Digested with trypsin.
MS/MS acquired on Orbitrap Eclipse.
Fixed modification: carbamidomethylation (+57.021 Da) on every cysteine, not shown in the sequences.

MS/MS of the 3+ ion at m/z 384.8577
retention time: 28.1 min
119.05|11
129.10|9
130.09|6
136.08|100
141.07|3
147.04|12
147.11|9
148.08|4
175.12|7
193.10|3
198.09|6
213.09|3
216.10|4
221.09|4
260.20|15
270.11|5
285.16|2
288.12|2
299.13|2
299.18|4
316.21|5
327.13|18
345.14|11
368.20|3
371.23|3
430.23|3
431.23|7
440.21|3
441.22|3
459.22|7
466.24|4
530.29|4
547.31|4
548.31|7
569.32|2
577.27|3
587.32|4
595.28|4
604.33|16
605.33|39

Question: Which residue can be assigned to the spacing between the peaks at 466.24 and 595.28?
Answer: Between the peaks lies a gap of 129.04, matching glutamate (E), for which the residue mass is 129.04.

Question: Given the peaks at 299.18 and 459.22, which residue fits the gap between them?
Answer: A residue mass of 160.03, that of cysteine (C) with carbamidomethylation, matches the observed gap of 160.04.

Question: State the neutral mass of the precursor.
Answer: 1151.551 Da = 3 × (m/z − 1.00728).

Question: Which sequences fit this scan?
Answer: RAACVEQYR, near certain, 99%

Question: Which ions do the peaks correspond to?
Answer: {"175.12": "y1", "466.24": "y3", "595.28": "y4", "299.18": "b3", "459.22": "b4", "577.27": "y4-H2O", "136.08": "immonium Y"}

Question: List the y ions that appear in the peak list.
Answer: y1, y3 and y4.

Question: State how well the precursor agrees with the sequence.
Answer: Computed m/z 384.8575, giving +0.6 ppm error.